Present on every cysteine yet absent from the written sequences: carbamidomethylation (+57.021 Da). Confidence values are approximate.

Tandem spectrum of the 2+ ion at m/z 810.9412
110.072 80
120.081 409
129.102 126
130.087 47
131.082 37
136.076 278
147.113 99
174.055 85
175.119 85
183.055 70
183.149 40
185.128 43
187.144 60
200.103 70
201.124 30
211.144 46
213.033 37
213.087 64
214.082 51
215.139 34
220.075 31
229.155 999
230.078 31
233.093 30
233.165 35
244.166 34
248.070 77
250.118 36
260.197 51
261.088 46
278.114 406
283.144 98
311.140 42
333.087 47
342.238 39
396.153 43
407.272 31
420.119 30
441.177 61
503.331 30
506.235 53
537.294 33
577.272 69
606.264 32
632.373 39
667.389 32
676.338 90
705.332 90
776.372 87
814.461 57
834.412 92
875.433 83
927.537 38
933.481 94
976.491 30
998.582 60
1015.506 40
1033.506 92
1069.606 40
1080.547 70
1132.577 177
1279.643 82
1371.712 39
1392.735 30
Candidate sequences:
  AQPGDHVAVTGVFLPL [confident, 99%]
PTMs: none; Calculated monoisotopic mass: 1619.8671 Da; Error: +0.4 ppm; Matched intensity: 46%; Bonds covered: 10 of 15; From protein: DNA replication licensing factor MCM7 (LOC118262492, A0A2H1V398); Protein's organism: Spodoptera frugiperda; Precursor neutral mass: 1619.868 Da; Specificity: one end was not made by the enzyme; Residues the ladder does not order: A1-Q2, P3-H6, P15-L16
Labelled peaks:
110.072 80 H immonium
120.081 409 F immonium
129.102 126 none
130.087 47 none
131.082 37 none
136.076 278 none
147.113 99 none
174.055 85 none
175.119 85 none
183.055 70 none
183.149 40 none
185.128 43 none
187.144 60 none
200.103 70 b2+
201.124 30 internal VT
211.144 46 y2-H2O+
213.033 37 none
213.087 64 none
214.082 51 none
215.139 34 none
220.075 31 none
229.155 999 y2+
230.078 31 none
233.093 30 none
233.165 35 none
244.166 34 none
248.070 77 none
250.118 36 none
260.197 51 none
261.088 46 none
278.114 406 none
283.144 98 none
311.140 42 none
333.087 47 none
342.238 39 y3+
396.153 43 none
407.272 31 none
420.119 30 none
441.177 61 none
503.331 30 none
506.235 53 internal PGDHV
537.294 33 none
577.272 69 internal PGDHVA
606.264 32 b6+
632.373 39 none
667.389 32 none
676.338 90 none
705.332 90 b7+
776.372 87 b8+
814.461 57 none
834.412 92 none
875.433 83 b9+
927.537 38 none
933.481 94 none
976.491 30 b10+
998.582 60 none
1015.506 40 b11-H2O+
1033.506 92 b11+
1069.606 40 none
1080.547 70 none
1132.577 177 b12+
1279.643 82 b13+
1371.712 39 none
1392.735 30 b14+

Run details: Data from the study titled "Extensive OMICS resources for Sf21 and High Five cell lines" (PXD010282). The study's record names Spodoptera frugiperda and Trichoplusia ni. Sample conditions: strain: Sf21; material: cells; extract: tryptic peptides, high pH reversed-phase prefractionated; method: MaxQuant Andromeda peak list, HCD FTMS. Digested with trypsin. Processing: isotope clusters collapsed and converted to charge 1; other peaks left as measured.